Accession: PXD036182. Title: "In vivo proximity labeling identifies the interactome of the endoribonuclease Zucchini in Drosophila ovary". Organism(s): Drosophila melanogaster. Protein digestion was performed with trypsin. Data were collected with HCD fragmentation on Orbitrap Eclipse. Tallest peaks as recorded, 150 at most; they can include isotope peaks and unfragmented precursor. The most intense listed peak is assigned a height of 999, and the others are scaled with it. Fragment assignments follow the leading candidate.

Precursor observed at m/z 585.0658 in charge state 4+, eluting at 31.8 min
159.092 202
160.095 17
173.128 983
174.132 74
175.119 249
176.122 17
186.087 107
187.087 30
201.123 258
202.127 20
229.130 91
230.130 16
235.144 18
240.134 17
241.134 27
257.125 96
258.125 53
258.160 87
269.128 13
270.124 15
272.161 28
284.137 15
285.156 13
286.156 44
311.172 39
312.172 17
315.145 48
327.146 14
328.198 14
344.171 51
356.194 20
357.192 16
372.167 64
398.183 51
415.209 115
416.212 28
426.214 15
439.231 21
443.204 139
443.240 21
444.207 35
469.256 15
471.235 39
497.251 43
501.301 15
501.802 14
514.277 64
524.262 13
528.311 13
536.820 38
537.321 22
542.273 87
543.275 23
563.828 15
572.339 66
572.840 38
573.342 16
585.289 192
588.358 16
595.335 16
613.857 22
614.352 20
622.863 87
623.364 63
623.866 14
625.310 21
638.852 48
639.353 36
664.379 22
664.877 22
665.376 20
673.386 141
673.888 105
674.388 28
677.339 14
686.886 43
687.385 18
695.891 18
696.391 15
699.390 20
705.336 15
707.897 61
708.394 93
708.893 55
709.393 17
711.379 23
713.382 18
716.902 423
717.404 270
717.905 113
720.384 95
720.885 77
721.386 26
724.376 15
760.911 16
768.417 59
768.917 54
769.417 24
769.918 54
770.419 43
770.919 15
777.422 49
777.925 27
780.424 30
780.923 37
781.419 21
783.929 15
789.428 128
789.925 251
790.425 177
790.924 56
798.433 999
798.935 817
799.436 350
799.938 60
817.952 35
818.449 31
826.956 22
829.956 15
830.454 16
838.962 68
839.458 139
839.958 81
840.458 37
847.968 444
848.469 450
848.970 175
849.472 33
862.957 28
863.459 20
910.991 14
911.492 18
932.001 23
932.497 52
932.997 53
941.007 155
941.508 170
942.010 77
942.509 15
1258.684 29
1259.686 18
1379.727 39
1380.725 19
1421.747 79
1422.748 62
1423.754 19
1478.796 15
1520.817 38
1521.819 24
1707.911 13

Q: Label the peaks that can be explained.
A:
mz,ion
798.433,y15²⁺
173.128,a2
798.935,y15²⁺ iso1
848.469,y16²⁺ iso1
847.968,y16²⁺
716.902,y14²⁺
799.436,y15²⁺ iso2
717.404,y14²⁺ iso1
201.123,b2
789.925,y15-NH3²⁺
175.119,y1
159.092,immonium W
790.425,y15-NH3²⁺ iso1
848.970,y16²⁺ iso2
941.508,y17²⁺ iso1
941.007,y17²⁺
673.386,y13²⁺
839.458,y16-NH3²⁺
789.428,y15-H2O²⁺
717.905,y14²⁺ iso2
186.087,internal-AGG
673.888,y13²⁺ iso1
257.125,internal-AGGA
708.394,y14-NH3²⁺
258.160,internal-WV-CO
622.863,y12²⁺
839.958,y16-NH3²⁺ iso1
942.010,y17²⁺ iso2
174.132,a2 iso1
838.962,y16-H2O²⁺
572.339,y11²⁺
372.167,internal-GGAW
623.364,y12²⁺ iso1
707.897,y14-H2O²⁺
799.938,y15²⁺ iso3
790.924,y15-NH3²⁺ iso2
708.893,y14-NH3²⁺ iso1
258.125,internal-AW
932.997,y17-NH3²⁺ iso1
932.497,y17-NH3²⁺
315.145,internal-GAW
286.156,internal-WV
311.172,b4-H2O
536.820,y10²⁺
572.840,y11²⁺ iso1
840.458,y16-NH3²⁺ iso2
849.472,y16²⁺ iso3
272.161,b3
674.388,y13²⁺ iso2
932.001,y17-H2O²⁺
537.321,y10²⁺ iso1
664.379,y13-H2O²⁺
664.877,y13-H2O²⁺ iso1
613.857,y12-H2O²⁺
625.310,b7-H2O
439.231,b6-H2O
202.127,b2 iso1
665.376,y13-H2O²⁺ iso2
709.393,y14-NH3²⁺ iso2
160.095,immonium W iso1
176.122,y1 iso1
230.130,internal-AW-CO
573.342,y11²⁺ iso2
357.192,internal-AWV
588.358,y5
724.376,b8-H2O
563.828,y11-NH3²⁺
942.509,y17²⁺ iso3
501.301,y9²⁺
501.802,y9²⁺ iso1
623.866,y12²⁺ iso2
528.311,y10-NH3²⁺
285.156,internal-VAGG

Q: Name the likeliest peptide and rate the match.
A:
1. TVAGGAWVYSTTAAASVRSAVRR - high, 99%

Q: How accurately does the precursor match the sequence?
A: m/z calculated: 585.0660. Resulting error: -0.4 ppm.

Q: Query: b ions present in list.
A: b2 and b3.

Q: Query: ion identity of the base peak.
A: That peak, m/z 798.433, is y15²⁺: the last 15 residues (YSTTAAASVRSAVRR), charge 2+.